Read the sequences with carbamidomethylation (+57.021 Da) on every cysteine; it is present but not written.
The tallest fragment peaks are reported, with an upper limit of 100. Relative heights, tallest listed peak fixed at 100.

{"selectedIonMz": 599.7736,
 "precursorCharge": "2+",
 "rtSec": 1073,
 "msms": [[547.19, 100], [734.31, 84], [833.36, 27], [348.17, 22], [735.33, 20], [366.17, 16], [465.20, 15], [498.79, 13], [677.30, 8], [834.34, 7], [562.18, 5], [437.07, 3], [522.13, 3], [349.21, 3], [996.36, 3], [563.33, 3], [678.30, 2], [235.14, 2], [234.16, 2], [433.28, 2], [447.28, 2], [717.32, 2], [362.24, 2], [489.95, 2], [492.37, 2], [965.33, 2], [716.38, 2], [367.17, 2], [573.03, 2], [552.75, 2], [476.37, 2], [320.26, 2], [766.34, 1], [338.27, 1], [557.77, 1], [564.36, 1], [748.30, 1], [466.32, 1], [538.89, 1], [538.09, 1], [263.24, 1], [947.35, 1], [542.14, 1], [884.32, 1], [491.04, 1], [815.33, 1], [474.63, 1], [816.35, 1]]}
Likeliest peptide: YGDEPDFLSR
Assignment confidence: 0.90
Calculated monoisotopic mass: 1197.5302 Da
Matched intensity: 39%
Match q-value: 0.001
From protein: MIP35602p1 (CG13558-RA, I7EW02)
Location: 67-76
Residues whose order the peaks leave open: Y1-E4, F7-R10
Fragment annotation:
734.31,y6
735.33,y6 M+1
465.20,b4
677.30,b6
562.18,b5
437.07,a4
522.13,y4
996.36,a9
678.30,b6 M+1
447.28,b4-H2O
717.32,y6-NH3
466.32,b4 M+1

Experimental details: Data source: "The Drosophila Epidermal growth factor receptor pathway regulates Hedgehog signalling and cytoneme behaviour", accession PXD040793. The sample is from Drosophila melanogaster. Recorded for this sample: material: whole larvae; genotype: act-Gal4, Gal80ts > UAS-RFP; treatment: RFP-Trap pull-down of RFP alone (control); time: 18 h transgene expression; extract: RFP-Trap immunoprecipitate. Cleavage enzyme: trypsin. Instrument = LTQ Orbitrap Velos; fragmentation = CID. Fragment m/z values are accurate only to about 0.5.